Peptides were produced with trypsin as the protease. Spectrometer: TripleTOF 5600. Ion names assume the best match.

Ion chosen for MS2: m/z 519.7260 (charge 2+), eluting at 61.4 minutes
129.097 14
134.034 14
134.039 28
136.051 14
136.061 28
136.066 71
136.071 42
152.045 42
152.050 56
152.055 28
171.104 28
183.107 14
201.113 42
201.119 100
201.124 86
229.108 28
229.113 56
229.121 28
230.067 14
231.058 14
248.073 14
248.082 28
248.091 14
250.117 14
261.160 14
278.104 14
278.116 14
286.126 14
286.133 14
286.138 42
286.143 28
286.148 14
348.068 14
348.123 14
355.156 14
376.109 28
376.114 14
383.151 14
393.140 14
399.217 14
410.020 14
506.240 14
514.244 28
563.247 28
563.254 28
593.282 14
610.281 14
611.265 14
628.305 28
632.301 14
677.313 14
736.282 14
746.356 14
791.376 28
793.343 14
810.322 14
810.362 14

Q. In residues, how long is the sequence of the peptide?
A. Peptide length = 9 residues.

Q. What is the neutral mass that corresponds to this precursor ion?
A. In daltons, 1037.437, from (m/z − 1.00728) × 2.

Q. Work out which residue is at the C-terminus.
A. Aspartate, symbol D.

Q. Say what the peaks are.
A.
a(2): 201.124
b(2): 229.121
y(2)-NH3: 231.058
y(2): 248.091
b(3): 286.138
y(3)-H2O: 393.140
b(4): 399.217
b(5): 514.244
b(6)-H2O: 610.281
b(6)-NH3: 611.265
b(6): 628.305
y(6)-NH3: 736.282
y(7): 810.322

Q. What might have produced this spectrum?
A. DLGLDNYND [0.95]